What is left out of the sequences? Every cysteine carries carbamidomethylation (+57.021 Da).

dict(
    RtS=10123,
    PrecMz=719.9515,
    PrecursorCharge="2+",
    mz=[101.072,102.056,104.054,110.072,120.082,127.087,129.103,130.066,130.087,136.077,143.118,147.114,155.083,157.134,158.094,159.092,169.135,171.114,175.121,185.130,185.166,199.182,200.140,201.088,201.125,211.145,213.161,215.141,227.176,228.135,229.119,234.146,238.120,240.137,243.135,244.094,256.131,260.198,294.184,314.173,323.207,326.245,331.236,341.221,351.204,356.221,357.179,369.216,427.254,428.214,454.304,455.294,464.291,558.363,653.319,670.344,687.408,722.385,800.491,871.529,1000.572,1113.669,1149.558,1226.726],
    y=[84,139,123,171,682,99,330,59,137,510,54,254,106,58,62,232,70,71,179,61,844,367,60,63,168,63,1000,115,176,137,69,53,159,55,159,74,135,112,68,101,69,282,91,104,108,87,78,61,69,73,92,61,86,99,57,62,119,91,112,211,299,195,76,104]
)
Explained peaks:
102.056,immonium E
129.103,y1-H2O
130.087,y1-NH3
147.114,y1
185.166,a2
213.161,b2
260.198,y2
314.173,int IEA
326.245,b3
331.236,y3
356.221,int IIE
357.179,int IEN
427.254,int IIEA
428.214,int AIEN
558.363,y5
687.408,y6
800.491,y7
871.529,y8
1000.572,y9
Peptide call: IVIIEAIENLALK
Match confidence: high
Modifications: none | Chemical formula: C67H119N15O19 | Precursor mass error: +5.4 ppm | Matched intensity: 44%

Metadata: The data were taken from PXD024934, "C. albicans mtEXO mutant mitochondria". The sample is from Candida albicans. Experimental condition: material: isolated mitochondria; extract: FASP trypsin digest. Digestion was done with trypsin. How were the spectra acquired? On LTQ Orbitrap Elite, using HCD.